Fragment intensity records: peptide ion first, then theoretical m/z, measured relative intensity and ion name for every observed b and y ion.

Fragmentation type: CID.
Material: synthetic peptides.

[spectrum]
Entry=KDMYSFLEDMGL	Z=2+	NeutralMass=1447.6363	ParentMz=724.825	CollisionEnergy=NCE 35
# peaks
244.1292: 5 b_2 | 320.1638: 13 y_3 | 375.1697: 8 b_3
435.1908: 23 y_4 | 507.7337: 3 b_8²⁺ | 538.2330: 41 b_4
564.2334: 42 y_5 | 565.2471: 30 b_9²⁺ | 625.2650: 34 b_5
630.7674: 18 b_10²⁺ | 659.2781: 47 b_11²⁺ | 677.3174: 56 y_6
772.3334: 64 b_6 | 824.3859: 32 y_7 | 885.4175: 100 b_7
911.4179: 36 y_8 | 1014.4601: 77 b_8 | 1074.4812: 13 y_9
1129.4871: 43 b_9 | 1205.5217: 4 y_10 | 1260.5275: 62 b_10
1317.5490: 14 b_11

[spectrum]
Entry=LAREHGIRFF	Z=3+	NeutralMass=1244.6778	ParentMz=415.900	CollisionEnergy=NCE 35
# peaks
166.0863: 3 y_1 | 185.1284: 3 b_2 | 304.1692: 83 b_5²⁺
313.1547: 3 y_2 | 320.1843: 5 y_5²⁺ | 332.6799: 29 b_6²⁺
341.2296: 3 b_3 | 389.2219: 11 b_7²⁺ | 453.2350: 5 y_7²⁺
467.2725: 12 b_8²⁺ | 469.2558: 18 y_3 | 470.2722: 12 b_4
531.2856: 45 y_8²⁺ | 540.8067: 8 b_9²⁺ | 566.8041: 100 y_9²⁺
582.3398: 20 y_4 | 607.3311: 6 b_5 | 639.3613: 88 y_5
664.3525: 3 b_6

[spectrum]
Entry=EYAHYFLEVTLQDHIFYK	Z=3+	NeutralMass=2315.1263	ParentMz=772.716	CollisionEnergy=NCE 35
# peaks
293.1132: 3 b_2 | 310.1761: 16 y_2 | 354.1974: 11 y_5²⁺
364.1503: 1 b_3 | 411.7109: 5 y_6²⁺ | 457.2445: 34 y_3
475.7402: 7 y_7²⁺ | 501.2092: 7 b_4 | 527.2374: 4 b_8²⁺
532.2822: 22 y_8²⁺ | 570.3286: 18 y_4 | 576.7717: 4 b_9²⁺
582.8060: 20 y_9²⁺ | 627.2955: 7 b_10²⁺ | 632.3402: 14 y_10²⁺
664.2725: 10 b_5 | 683.8375: 2 b_11²⁺ | 696.8615: 11 y_11²⁺
707.3875: 25 y_5 | 747.8668: 2 b_12²⁺ | 753.4036: 16 y_12²⁺
805.3803: 3 b_13²⁺ | 811.3409: 4 b_6 | 822.4145: 46 y_6
826.9377: 46 y_13²⁺ | 873.9097: 8 b_14²⁺ | 908.4694: 100 y_14²⁺
924.4250: 7 b_7 | 930.4518: 21 b_15²⁺ | 950.4730: 61 y_7
976.9989: 41 y_15²⁺ | 1003.9860: 30 b_16²⁺ | 1012.5175: 32 y_16²⁺
1053.4677: 18 b_8 | 1063.5571: 31 y_8 | 1085.5177: 32 b_17²⁺
1152.5360: 11 b_9 | 1164.6047: 29 y_9 | 1253.5837: 4 b_10
1263.6732: 5 y_10 | 1366.6677: 1 b_11 | 1392.7158: 2 y_11
1609.7533: 1 b_13

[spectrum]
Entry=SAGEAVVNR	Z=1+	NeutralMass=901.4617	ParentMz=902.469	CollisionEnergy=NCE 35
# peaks
345.1405: 3 b_4 | 388.2303: 8 y_3 | 416.1776: 11 b_5
487.2987: 12 y_4 | 515.2460: 11 b_6 | 558.3358: 100 y_5
614.3144: 5 b_7 | 728.3574: 12 b_8 | 744.3999: 12 y_7
815.4370: 6 y_8

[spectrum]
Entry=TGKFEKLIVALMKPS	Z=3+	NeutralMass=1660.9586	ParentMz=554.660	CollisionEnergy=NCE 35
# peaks
203.1026: 19 y_2 | 287.1714: 5 b_3 | 331.1976: 8 y_3
373.2175: 11 y_7²⁺ | 402.7343: 14 b_7²⁺ | 429.7595: 3 y_8²⁺
434.2398: 8 b_4 | 459.2764: 78 b_8²⁺ | 462.2381: 38 y_4
486.3015: 11 y_9²⁺ | 508.8106: 46 b_9²⁺ | 544.3292: 11 b_10²⁺
563.2824: 24 b_5 | 575.3221: 54 y_5 | 600.8712: 22 b_11²⁺
646.3593: 100 y_6 | 666.3914: 14 b_12²⁺ | 688.4045: 22 y_12²⁺
691.3774: 16 b_6 | 730.4389: 51 b_13²⁺ | 745.4277: 68 y_7
752.4520: 5 y_13²⁺ | 778.9653: 3 b_14²⁺ | 804.4614: 19 b_7
858.5117: 11 y_8 | 917.5455: 16 b_8 | 1016.6139: 5 b_9
1087.6510: 3 b_10 | 1200.7351: 3 b_11 | 1331.7755: 3 b_12